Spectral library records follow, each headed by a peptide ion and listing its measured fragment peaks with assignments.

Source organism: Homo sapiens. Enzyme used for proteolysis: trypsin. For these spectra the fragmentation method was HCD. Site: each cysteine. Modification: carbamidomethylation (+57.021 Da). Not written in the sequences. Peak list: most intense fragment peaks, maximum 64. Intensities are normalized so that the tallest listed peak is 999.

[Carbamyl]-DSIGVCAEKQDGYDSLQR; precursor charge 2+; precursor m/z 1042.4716
129.1019	149	?
133.0432	91	imm(C(cam))
173.1285	61	internal SI-CO
175.1187	243	y1+
201.1238	53	internal SI
203.0668	55	internal DS
204.0807	50	internal CA-CO
228.0620	54	b2-H2O+
232.0749	112	internal CA
240.1338	132	internal EK-H2O
246.0716	355	b2+
258.1447	191	internal EK
286.1512	87	y2-NH3+
303.1763	114	y2+
313.1501	234	?
314.1346	55	?
317.1272	101	internal GVC
331.1607	208	a3+
341.1447	323	b3-H2O+
342.1282	104	?
359.1553	327	b3+
361.1171	229	internal CAE
373.1705	186	?
388.1656	50	internal GVCA
398.1664	189	b4-H2O+
399.1497	200	?
416.1767	969	b4+
416.2621	67	y3+
489.2131	127	internal CAEK
503.2927	999	y4+
513.1956	60	?
515.2455	187	b5+
517.2083	90	?
605.2969	78	y10++
618.3187	136	y5+
732.2994	71	?
777.3402	54	?
785.3494	327	y13++
834.8864	66	y14++
838.4034	994	y7+
863.3928	322	y15++
888.3851	52	?
919.9420	116	y16++
953.4312	478	y8+
963.4504	213	y17++
978.4629	205	?
999.5488	93	?
1020.9631	334	?
1025.4452	56	?
1025.5297	83	?
1033.9562	222	prec-NH3++
1063.4771	96	y9-H2O+
1064.4629	177	y9-NH3+
1081.4883	521	y9+
1209.5833	536	y10+
1246.5311	68	b11+
1320.6189	96	y11-H2O+
1338.6233	397	y11+
1409.6626	423	y12+
1552.6718	153	y13-NH3+
1569.6934	859	y13+
1668.7694	131	y14+
1708.7576	55	y15-NH3+
1725.7839	482	y15+
Posterior probability: 99%